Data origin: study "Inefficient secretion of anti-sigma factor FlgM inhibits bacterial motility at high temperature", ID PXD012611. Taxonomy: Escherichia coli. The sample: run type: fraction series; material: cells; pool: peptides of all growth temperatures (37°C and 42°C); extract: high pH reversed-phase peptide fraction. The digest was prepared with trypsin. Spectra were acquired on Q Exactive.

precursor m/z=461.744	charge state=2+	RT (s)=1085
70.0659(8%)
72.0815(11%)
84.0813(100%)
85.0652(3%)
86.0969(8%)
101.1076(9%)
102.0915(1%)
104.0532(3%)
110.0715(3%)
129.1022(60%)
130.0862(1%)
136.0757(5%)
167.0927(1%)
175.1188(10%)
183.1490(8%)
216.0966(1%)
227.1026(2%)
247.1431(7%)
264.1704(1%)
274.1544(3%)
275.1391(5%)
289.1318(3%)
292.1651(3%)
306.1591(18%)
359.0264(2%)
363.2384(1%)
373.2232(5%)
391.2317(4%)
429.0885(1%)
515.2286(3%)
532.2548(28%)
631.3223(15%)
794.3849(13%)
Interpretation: KYVPEMR (confidence 99%)
Theoretical neutral mass: 921.4742 Da
Intensity explained: 72%
Precursor neutral mass: 921.473 Da
Residues whose order the peaks leave open: P4-E5
Marked peaks: 84.0813 [Imm-K-NH3], 532.2548 [y4], 306.1591 [y2], 631.3223 [y5], 794.3849 [y6], 72.0815 [Imm-V], 175.1188 [y1], 101.1076 [a1], 70.0659 [Imm-P], 275.1391 [b2-NH3], 136.0757 [Imm-Y], 373.2232 [b3-H2O], 391.2317 [b3], 292.1651 [b2], 515.2286 [y4-NH3], 274.1544 [b2-H2O], 104.0532 [Imm-M], 289.1318 [y2-NH3], 227.1026 [internal PE], 363.2384 [a3], 264.1704 [a2]